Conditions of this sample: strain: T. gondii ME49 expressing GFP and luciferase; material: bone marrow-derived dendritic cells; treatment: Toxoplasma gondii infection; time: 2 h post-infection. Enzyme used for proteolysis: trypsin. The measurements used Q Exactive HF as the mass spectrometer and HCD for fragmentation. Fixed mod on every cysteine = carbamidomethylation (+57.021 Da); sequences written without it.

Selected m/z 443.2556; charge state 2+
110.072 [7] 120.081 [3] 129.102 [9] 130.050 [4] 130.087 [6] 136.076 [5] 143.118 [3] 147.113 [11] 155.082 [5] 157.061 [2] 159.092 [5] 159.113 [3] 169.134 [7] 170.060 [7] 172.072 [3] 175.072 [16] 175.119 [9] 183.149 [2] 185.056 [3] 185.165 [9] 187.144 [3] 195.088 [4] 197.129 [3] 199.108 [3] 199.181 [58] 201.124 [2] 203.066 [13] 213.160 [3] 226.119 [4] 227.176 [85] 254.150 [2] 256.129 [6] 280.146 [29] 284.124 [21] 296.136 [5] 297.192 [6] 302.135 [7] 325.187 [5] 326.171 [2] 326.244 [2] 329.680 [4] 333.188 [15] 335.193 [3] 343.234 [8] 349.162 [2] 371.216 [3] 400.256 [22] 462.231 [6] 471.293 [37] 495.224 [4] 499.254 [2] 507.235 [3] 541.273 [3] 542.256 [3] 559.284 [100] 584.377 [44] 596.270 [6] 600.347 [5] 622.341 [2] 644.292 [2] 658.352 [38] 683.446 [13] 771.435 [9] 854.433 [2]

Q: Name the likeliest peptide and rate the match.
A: DSVIAGPVK - 0.99

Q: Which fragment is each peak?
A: y1-H2O at 129.10; y1-NH3 at 130.09; y1 at 147.11; a2 at 175.07; b2-H2O at 185.06; b2 at 203.07; internal AGP at 226.12; internal GPV at 254.15; b3-H2O at 284.12; b3 at 302.14; internal AGPV at 325.19; y3 at 343.23; y4 at 400.26; y5 at 471.29; y6 at 584.38; y7 at 683.45

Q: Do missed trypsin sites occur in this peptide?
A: Count: 0.